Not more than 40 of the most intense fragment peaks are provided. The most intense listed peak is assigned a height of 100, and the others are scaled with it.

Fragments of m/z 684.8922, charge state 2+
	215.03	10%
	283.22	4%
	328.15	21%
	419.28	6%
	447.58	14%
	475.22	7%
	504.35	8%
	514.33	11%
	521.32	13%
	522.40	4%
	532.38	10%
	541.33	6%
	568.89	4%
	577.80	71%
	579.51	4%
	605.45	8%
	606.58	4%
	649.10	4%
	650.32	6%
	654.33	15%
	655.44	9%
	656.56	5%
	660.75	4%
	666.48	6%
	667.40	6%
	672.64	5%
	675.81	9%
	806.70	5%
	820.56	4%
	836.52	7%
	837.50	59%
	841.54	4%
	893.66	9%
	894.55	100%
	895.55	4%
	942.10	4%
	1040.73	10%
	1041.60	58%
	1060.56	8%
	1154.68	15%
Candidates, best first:
#1 TLLFGPFANVGPK(+8), confident
Formula: C60[13C]6H101N13[15N]2O16 | Explained intensity: 76% | Bond coverage: 5 of 12 | Species: Staphylococcus aureus | Precursor neutral mass: 1367.770 Da | Order not fixed by the main ion series: T1-L2, P6-V10, G11-K13
Marked peaks: y8 (837.50), y8²⁺ (419.28), y9 (894.55), y9²⁺ (447.58), y10 (1041.60), y10²⁺ (521.32), y11 (1154.68), y11²⁺ (577.80), b2 (215.03), b3 (328.15), b4 (475.22), b5 (532.38), b10 (1060.56), y8-NH3 (820.56), b5-H2O (514.33), a5 or y5-H2O (504.35), parent-H2O²⁺ (675.81), y9 13C (895.55)

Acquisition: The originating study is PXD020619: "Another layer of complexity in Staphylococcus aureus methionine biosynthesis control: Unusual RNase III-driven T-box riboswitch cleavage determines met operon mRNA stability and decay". Origin (species): Staphylococcus aureus subsp. aureus str. Newman. Protein digestion was performed with trypsin. Fragmentation by CID. Fragments were measured at unit resolution, so match them within 0.5 m/z.